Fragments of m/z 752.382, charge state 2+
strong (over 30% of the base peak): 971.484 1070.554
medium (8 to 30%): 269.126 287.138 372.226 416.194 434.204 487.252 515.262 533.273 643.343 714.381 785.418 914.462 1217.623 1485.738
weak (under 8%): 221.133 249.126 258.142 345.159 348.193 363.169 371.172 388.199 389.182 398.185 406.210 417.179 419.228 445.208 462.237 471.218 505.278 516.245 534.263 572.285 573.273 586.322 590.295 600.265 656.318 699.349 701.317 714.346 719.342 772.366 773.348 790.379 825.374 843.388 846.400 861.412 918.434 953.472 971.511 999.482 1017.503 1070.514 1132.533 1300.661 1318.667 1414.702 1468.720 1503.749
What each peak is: y3 +PQK (372.226) | y4 +D (487.252) | y5 +V (586.322) | y6 +G (643.343) | y7 +A (714.381) | y8 +A (785.418) | y9 +E (914.462) | y10 +G (971.484) | y11 +V (1070.554) | y12 +F (1217.623) | y13 +T (1318.667) | b3 +ANT (287.138) | b4 +F (434.204) | b5 +V (533.273) | b6 +G (590.295) | b7 +E (719.342) | b8 +A (790.379) | b9 +A (861.412) | b10 +G (918.434) | b11 +V (1017.503) | b12 +D (1132.533) | y10-H2O (953.472) | y13-H2O (1300.661) | y14-H2O (1414.702) | b3-H2O (269.126) | b4-H2O (416.194) | b4-NH3 (417.179) | b5-H2O (515.262) | b5-NH3 (516.245) | b6-H2O (572.285) | b6-NH3 (573.273) | b8-H2O (772.366) | b8-NH3 (773.348) | a4 (406.210) | a5 (505.278) | prec (1503.749) | internal TF (249.126) | internal NTF-H2O (345.159) | internal TFV (348.193) | internal NTF (363.169) | internal NTFV (462.237)
Assignment: ANTFVGEAAGVDPQK [very high, 99%]
Modifications: none | Formula: C65H102N18O23 | Matched intensity: 86% | Bond coverage: 11 of 14 | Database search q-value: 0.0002 | Precursor neutral mass: 1502.749 Da | Residues the ladder does not order: A1-N2, P13-K15

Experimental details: The protein sample was treated with trypsin for digestion. These spectra were measured on timsTOF Pro.